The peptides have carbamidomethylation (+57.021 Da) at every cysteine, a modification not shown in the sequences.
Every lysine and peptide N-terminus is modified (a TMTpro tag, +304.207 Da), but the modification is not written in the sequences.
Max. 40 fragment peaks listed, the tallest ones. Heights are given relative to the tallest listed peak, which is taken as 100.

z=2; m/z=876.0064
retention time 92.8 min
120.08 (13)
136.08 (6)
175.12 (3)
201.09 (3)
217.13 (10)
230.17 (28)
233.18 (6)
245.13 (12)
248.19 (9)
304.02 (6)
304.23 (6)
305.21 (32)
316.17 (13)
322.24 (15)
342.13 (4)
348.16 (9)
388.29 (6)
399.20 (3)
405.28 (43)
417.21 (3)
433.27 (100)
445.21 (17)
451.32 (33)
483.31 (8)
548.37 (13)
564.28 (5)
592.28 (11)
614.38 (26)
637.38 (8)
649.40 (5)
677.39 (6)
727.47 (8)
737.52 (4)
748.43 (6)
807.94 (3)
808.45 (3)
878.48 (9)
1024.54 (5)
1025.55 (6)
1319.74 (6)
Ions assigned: 451.32 (y1 +K), 614.38 (y2 +Y), 727.47 (y3 +I), 433.27 (b1 +Q), 677.39 (b3 +PF), 748.43 (b4 +A), 1024.54 (b6 +EF), 405.28 (a1), 649.40 (a3), 201.09 (internal AE), 217.13 (internal PF-CO), 245.13 (internal PF), 316.17 (internal PFA), 348.16 (internal FAE), 445.21 (internal PFAE), 592.28 (internal PFAEF), 120.08 (imm F), 136.08 (imm Y), 305.21 (cleaved tag)
Interpretation: QPFAEFIYK
Posterior probability: 0.99
Formula: C73[13C]14H129N13[15N]4O20 | Monoisotopic mass: 1749.9951 Da | Precursor error: +1.8 ppm | Explained intensity: 70% | Backbone bonds with an ion: 6 of 8 | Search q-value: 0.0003 | From protein: Dihydropyrimidinase (Dpys, Q63150) | Position in protein: 466-474 | Protein's organism: Rattus norvegicus

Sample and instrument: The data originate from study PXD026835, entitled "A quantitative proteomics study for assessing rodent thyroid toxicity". Sample species: Rattus norvegicus. The sample: strain: Wistar (RjHan:WI), male; material: liver; fraction: 1. The digesting enzyme was trypsin. Run on Q Exactive HF, fragmented with HCD.